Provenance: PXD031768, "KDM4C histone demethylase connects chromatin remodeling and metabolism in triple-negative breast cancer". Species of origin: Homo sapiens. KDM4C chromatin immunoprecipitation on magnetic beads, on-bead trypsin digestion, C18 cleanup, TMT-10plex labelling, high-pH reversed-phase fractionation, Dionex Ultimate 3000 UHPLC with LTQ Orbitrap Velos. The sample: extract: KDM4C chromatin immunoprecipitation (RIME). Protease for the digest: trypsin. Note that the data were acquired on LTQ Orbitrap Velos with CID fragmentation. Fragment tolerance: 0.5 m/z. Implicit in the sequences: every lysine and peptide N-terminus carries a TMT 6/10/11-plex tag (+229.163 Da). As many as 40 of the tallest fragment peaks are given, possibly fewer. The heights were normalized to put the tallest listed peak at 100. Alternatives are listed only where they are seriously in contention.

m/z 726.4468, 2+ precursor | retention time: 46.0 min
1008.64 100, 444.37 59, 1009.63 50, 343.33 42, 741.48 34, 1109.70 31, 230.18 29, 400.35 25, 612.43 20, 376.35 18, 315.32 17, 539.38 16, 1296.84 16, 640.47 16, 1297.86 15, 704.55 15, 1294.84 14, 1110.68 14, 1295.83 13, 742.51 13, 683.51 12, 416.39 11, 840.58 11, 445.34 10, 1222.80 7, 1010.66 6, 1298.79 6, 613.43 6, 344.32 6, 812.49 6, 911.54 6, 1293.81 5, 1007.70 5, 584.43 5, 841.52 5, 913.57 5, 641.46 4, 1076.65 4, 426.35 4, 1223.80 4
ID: LTPAVTTYK
Conf.: almost certain
Modified residues: only the fixed ones
Error: -0.7 ppm
Share of listed intensity explained: 76%
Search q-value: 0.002
Species: Streptococcus sp.
Specificity: one end was not made by the enzyme
Residues the ladder does not order: none
Ions assigned:
m/z 376.35: y1
m/z 539.38: y2
m/z 640.47: y3
m/z 741.48: y4
m/z 840.58: y5
m/z 911.54: y6
m/z 1008.64: y7
m/z 1109.70: y8
m/z 343.33: b1
m/z 444.37: b2
m/z 612.43: b4
m/z 812.49: b6
m/z 913.57: b7
m/z 1076.65: b8
m/z 426.35: b2-H2O
m/z 315.32: a1
m/z 416.39: a2
m/z 584.43: a4
m/z 683.51: a5
m/z 445.34: b2 isotope
m/z 613.43: b4 isotope
m/z 641.46: y3 isotope
m/z 742.51: y4 isotope
m/z 841.52: y5 isotope
m/z 1009.63: y7 isotope
m/z 1110.68: y8 isotope